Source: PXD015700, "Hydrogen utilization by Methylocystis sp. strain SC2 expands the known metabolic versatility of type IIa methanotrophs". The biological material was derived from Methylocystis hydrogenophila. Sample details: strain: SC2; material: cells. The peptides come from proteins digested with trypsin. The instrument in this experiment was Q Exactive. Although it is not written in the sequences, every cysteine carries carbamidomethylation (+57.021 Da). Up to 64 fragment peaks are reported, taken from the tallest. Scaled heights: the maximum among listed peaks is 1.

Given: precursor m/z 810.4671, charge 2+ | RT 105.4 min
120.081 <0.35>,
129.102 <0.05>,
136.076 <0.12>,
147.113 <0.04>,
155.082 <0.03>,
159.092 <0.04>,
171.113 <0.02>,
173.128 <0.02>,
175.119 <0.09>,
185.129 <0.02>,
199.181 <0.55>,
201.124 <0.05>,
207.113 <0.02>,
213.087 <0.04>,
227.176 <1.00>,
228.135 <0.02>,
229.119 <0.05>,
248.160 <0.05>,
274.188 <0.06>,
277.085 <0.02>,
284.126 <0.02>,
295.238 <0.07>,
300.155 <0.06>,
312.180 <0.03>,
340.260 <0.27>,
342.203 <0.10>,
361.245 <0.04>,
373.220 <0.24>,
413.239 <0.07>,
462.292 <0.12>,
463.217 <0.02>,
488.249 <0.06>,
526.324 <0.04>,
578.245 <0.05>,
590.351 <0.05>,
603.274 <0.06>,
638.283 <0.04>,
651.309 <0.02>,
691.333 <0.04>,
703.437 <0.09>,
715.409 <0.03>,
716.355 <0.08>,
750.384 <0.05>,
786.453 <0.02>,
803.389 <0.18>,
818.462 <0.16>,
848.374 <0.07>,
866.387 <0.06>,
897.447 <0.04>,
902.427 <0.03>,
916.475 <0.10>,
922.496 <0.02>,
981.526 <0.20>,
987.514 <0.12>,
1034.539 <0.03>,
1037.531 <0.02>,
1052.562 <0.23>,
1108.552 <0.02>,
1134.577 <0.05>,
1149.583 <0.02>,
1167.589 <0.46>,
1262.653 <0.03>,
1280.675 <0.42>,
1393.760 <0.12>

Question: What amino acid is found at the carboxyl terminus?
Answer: Lysine (K).

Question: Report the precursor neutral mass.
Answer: By the relation M = (m/z − 1.00728) × 2, M is 1618.920 Da.

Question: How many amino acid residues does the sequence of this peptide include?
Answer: The peptide is 14 residues long.

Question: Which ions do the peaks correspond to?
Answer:
147.113 y1
248.160 y2
361.245 y3
462.292 y4
590.351 y5
703.437 y6
818.462 y7
981.526 y8
1052.562 y9
1167.589 y10
1280.675 y11
1393.760 y12
227.176 b2
340.260 b3
129.102 y1-H2O
1149.583 y10-H2O
1262.653 y11-H2O
199.181 a2
201.124 int LD-CO
229.119 int LD
300.155 int LDA
342.203 int ILD
413.239 int ILDA
463.217 int LDAY
136.076 immonium Y

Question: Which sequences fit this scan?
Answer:
  LLILDAYDLQTLTK (almost certain, 99%)

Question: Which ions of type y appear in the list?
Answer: y1, y2, y3, y4, y5, y6, y7, y8, y9, y10, y11 and y12.

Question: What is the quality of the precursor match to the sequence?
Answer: Calculated m/z 810.4664 implies an error of +0.9 ppm.

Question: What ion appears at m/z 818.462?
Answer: m/z: 818.462 | Ion: y7 | Description: the last 7 residues (DLQTLTK), charge 1+

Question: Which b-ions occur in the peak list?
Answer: b2 and b3.